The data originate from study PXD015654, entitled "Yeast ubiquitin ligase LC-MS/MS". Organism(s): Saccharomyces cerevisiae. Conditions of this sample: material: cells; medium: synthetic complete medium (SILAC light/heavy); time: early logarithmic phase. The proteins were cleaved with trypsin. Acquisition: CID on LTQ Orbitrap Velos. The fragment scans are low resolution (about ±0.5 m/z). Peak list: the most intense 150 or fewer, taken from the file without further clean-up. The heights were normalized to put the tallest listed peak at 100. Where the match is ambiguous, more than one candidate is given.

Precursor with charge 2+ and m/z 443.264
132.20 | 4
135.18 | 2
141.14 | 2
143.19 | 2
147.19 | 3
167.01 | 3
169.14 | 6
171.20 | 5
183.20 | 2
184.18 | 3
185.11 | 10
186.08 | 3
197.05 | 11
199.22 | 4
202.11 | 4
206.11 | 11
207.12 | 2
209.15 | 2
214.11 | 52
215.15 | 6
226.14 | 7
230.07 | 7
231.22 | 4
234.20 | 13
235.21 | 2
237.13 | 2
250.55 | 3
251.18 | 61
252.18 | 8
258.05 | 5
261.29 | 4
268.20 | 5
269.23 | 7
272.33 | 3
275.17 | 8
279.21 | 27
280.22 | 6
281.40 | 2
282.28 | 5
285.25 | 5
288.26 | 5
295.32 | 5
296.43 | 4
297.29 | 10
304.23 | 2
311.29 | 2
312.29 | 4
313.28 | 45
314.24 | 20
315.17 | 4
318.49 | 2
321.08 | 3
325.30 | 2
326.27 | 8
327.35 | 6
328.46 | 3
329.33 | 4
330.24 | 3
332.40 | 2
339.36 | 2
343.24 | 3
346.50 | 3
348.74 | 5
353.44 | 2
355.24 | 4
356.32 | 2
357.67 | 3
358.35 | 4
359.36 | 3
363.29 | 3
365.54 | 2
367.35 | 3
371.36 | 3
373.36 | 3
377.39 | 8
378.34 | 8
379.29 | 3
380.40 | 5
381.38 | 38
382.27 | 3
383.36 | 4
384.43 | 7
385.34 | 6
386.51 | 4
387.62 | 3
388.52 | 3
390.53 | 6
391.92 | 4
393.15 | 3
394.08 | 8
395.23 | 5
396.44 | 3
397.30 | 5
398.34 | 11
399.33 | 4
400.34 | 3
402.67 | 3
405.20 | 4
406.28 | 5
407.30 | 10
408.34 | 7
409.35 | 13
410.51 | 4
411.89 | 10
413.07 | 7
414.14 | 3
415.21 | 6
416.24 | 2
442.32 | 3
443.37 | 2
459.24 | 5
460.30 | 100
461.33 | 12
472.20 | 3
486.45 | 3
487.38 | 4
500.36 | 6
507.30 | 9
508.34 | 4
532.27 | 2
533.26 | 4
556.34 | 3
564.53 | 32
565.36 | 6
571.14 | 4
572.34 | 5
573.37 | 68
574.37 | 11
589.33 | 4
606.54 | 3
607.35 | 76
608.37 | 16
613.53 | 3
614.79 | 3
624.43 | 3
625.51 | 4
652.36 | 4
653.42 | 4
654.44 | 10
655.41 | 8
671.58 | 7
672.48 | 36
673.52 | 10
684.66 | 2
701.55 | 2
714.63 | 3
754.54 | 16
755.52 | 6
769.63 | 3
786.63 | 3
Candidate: VNVLFQR[+10.0083]
Estimated confidence: very high, 99%
PTMs: a heavy SILAC label on R7; Bond coverage: 4 of 6; Protein: Damage-control phosphatase YMR027W (YMR027W, Q04371); Position in protein: 117-123; Taxon: Saccharomyces cerevisiae; Observed mass: 884.513 Da; Order not shown by the fragments: V1-N2, F5-Q6
Fragment assignments:
185.11 → y1
460.30 → y3
573.37 → y4
672.48 → y5
214.11 → b2
654.44 → y5-H2O
197.05 → b2-NH3
409.35 → b4-NH3
285.25 → a3
398.34 → a4
313.28 → y2 or b3
410.51 → b4-NH3 isotope
461.33 → y3 isotope
574.37 → y4 isotope
673.52 → y5 isotope